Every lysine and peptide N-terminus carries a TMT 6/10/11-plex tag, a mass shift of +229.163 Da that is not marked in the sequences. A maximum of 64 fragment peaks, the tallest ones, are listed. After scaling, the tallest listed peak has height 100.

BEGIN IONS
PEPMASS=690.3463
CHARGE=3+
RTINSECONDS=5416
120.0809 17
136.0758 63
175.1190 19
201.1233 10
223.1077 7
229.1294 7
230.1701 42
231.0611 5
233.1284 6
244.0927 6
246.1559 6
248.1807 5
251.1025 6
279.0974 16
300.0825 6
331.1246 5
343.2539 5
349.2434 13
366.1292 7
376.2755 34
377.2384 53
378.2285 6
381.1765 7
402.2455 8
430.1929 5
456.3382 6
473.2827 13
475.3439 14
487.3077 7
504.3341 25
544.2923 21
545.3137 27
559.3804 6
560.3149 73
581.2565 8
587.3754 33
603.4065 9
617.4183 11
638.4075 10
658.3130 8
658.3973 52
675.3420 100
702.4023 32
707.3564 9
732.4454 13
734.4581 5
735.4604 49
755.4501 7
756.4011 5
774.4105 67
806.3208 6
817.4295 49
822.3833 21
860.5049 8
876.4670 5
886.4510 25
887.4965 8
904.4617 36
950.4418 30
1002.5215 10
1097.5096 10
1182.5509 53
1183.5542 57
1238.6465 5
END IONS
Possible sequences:
* FPIDDSYDIVDSAGVAR: 90%
Mods: only the fixed ones; Chemical formula: C89[13C]4H142N21[15N]O31; Calculated mass: 2068.0316 Da; Explained intensity: 66%; Cleavages seen: 14 of 16; Measured neutral mass: 2068.017 Da
Explained peaks: y7 at 675.3420; y6 at 560.3149; y8 at 774.4105; immonium Y at 136.0758; b8 isotope at 1183.5542; b8 at 1182.5509; b1 at 377.2384; b5 at 817.4295; tag ion at 230.1701; b6 at 904.4617; b3 at 587.3754; b4 at 702.4023; b6-H2O at 886.4510; y1 at 175.1190; immonium F at 120.0809; YD internal at 279.0974; y5 at 473.2827; a1 at 349.2434; y10 at 1002.5215; y7-NH3 at 658.3130; y9 at 887.4965; y4 at 402.2455; SY-CO internal at 223.1077; y2-NH3 at 229.1294; DSY internal at 366.1292; a3 at 559.3804; y2 at 246.1559; SY internal at 251.1025; DD internal at 231.0611; DSAG internal at 331.1246; a6 at 876.4670; y8-H2O at 756.4011

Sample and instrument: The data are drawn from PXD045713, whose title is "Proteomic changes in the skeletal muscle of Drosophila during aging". Taxonomy: Drosophila melanogaster. The enzyme used for digestion was trypsin. Fragmentation: HCD; instrument: Orbitrap Fusion.